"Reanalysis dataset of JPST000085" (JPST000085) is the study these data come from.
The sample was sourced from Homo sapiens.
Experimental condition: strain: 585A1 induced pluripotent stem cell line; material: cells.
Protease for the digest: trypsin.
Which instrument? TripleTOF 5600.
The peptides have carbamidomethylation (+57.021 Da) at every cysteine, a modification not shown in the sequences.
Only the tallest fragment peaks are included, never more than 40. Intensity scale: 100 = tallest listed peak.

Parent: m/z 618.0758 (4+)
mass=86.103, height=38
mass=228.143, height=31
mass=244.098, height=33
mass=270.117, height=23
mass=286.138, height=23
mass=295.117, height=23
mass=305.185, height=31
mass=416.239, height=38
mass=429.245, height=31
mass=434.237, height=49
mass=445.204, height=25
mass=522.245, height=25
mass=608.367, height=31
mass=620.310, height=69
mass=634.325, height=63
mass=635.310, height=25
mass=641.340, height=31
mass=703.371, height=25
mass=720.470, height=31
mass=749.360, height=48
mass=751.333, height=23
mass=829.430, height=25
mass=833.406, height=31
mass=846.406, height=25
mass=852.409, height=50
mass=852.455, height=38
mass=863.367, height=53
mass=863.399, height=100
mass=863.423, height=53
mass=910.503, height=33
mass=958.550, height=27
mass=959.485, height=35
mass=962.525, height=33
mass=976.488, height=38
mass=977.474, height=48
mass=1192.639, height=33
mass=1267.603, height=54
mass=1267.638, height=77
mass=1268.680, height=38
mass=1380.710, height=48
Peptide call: STQVPHFLLEDLLLNEWEASK
Certainty: 90%
Modifications: none | Molecular formula: C113H173N27O35 | From protein: ATP-dependent RNA helicase DHX29 (DHX29, Q7Z478) | Location: 602-622 | Measured neutral mass: 2468.274 Da
Ions assigned: 305.185 y3; 434.237 y4; 620.310 y5; 634.325 b11++; 749.360 y6; 852.455 b15-NH3++; 863.399 y7; 910.503 b8; 976.488 y8; 1267.638 b11; 1380.710 b12